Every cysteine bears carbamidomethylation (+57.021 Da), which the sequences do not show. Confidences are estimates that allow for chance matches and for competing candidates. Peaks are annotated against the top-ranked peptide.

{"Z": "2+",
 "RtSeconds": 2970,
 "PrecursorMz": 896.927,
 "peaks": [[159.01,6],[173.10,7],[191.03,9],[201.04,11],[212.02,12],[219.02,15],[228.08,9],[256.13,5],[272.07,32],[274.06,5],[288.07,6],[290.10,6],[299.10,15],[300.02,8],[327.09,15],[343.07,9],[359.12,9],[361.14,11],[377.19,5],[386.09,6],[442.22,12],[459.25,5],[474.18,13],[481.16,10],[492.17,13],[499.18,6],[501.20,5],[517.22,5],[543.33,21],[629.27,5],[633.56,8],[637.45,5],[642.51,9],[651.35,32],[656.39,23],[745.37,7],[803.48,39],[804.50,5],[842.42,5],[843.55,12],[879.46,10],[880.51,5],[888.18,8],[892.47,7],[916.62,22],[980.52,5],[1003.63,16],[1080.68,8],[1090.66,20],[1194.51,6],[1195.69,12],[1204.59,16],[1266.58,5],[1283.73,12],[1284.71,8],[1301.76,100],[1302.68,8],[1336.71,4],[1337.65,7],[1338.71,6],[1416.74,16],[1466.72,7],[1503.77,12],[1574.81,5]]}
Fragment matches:
327.09: y3 +TAK(+8.01)
442.22: y4 +D
543.33: y5 +T
656.39: y6 +L
803.48: y7 +F
916.62: y8 +I
459.25: y8++
1003.63: y9 +S
1090.66: y10 +S
1204.59: y11 +N
1301.76: y12 +P
651.35: y12++
1416.74: y13 +D
1503.77: y14 +S
1574.81: y15 +A
219.02: b2 +MS
290.10: b3 +A
377.19: b4 +S
492.17: b5 +D
1466.72: b14
1283.73: y12-H2O
642.51: y12-H2O++
201.04: b2-H2O
272.07: b3-H2O
359.12: b4-H2O
474.18: b5-H2O
191.03: a2
888.18: parent-H2O++
804.50: y7 13C
1302.68: y12 13C
Best match: MSASDPNSSIFLTDTAK(+8.01)
Probability correct: 0.99
Alternative assignments: none
Calculated mass: 1791.8440 Da
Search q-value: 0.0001
Protein match: Tryptophan--tRNA ligase, cytoplasmic (WARS1, P23381)
Residues: 350-366
Taxon: Homo sapiens
Stretches of unproven order: M1-S2, T15-K17

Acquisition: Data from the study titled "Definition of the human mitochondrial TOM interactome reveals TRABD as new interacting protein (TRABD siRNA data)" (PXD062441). Sample origin: Homo sapiens. Sample details: strain: HEK293 Flp-In T-REx; material: whole cell lysate; medium: SILAC DMEM high glucose with 10% dialyzed FBS; time: 72 h after siRNA transfection; silac mix: TRABD siRNA versus non-targeting siRNA. Peptides were produced with trypsin as the protease. Measured on Orbitrap Ascend (HCD). Fragment m/z values are accurate only to about 0.5.